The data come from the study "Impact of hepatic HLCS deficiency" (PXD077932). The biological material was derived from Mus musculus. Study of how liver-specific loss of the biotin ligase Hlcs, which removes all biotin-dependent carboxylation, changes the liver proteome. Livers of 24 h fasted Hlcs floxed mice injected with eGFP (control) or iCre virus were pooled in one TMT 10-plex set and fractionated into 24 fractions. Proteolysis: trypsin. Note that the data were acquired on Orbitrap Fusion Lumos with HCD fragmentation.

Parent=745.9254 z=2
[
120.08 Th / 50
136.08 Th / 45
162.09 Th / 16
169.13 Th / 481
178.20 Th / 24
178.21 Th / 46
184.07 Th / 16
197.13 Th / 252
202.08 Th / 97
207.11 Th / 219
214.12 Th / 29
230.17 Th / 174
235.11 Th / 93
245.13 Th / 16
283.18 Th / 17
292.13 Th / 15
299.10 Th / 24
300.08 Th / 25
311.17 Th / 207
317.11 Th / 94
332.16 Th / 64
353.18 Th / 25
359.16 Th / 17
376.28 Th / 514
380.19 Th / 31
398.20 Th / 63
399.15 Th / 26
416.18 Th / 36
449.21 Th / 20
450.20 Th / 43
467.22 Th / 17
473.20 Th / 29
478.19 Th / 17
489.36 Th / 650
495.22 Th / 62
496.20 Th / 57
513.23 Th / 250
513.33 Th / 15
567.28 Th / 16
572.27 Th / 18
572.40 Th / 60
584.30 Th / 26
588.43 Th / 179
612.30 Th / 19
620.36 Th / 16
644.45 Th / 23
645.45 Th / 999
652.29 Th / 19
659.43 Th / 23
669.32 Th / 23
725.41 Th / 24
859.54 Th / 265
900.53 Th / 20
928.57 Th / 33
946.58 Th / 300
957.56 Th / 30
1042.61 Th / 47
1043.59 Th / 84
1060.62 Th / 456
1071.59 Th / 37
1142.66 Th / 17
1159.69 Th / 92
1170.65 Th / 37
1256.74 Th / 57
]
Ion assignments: [(120.08, "F immonium"), (169.13, "internal PV-CO"), (184.07, "internal NS-H2O"), (197.13, "internal PV"), (202.08, "internal NS"), (207.11, "a2"), (214.12, "internal VN"), (230.17, "intact tag"), (235.11, "b2"), (245.13, "internal FP"), (299.10, "internal NSD-H2O"), (311.17, "internal PVN"), (317.11, "internal NSD"), (332.16, "b3"), (359.16, "internal SDVG"), (376.28, "y1"), (398.20, "internal PVNS"), (416.18, "internal VNSD"), (489.36, "y2"), (513.23, "internal PVNSD"), (588.43, "y3"), (612.30, "internal PVNSDV"), (620.36, "y10-NH3++"), (645.45, "y4"), (859.54, "y6"), (928.57, "y7-H2O"), (946.58, "y7"), (1042.61, "y8-H2O"), (1043.59, "y8-NH3"), (1060.62, "y8"), (1142.66, "y9-NH3"), (1159.69, "y9"), (1256.74, "y10")]
Call: SFPVNSDVGVLK(+229.16) [99%]
Modified residues: a TMT 6/10/11-plex tag on K12
Chemical formula: C65[13C]4H112N15[15N]O20
Monoisotopic mass: 1489.8343 Da
Mass error: +1.3 ppm
Matched intensity: 87%
Backbone bonds with an ion: 9 of 11
Protein match: Coatomer subunit delta (Arcn1, Q5XJY5)
Organism: Mus musculus
Observed mass: 1489.836 Da